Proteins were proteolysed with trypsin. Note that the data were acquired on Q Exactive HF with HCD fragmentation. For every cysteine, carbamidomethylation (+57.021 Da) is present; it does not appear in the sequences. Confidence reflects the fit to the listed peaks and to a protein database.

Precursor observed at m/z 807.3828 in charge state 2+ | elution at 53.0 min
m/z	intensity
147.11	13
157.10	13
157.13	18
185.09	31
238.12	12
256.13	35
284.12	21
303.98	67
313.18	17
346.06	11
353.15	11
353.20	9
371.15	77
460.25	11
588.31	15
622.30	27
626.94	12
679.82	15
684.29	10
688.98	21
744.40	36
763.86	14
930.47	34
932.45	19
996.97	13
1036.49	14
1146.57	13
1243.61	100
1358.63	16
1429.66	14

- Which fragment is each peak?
  157.10 a2; 185.09 b2; 238.12 b3-H2O; 256.13 b3; 284.12 int(PAD); 353.15 b4-H2O; 371.15 b4; 460.25 y4; 588.31 y5; 622.30 y11++; 679.82 y12++; 684.29 b7; 744.40 y7; 763.86 y14++; 930.47 y8; 1146.57 y10; 1243.61 y11; 1358.63 y12; 1429.66 y13

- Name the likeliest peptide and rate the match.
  {"SPADPTDWGVQTSPR": 0.99}

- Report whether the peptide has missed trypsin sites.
  Missed sites: 0.

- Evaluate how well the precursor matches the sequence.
  Calculated m/z 807.3814 implies an error of +1.8 ppm.

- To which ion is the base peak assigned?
  m/z 1243.61 is due to y11, that is, the last 11 residues (PTDWGVQTSPR), charge 1+.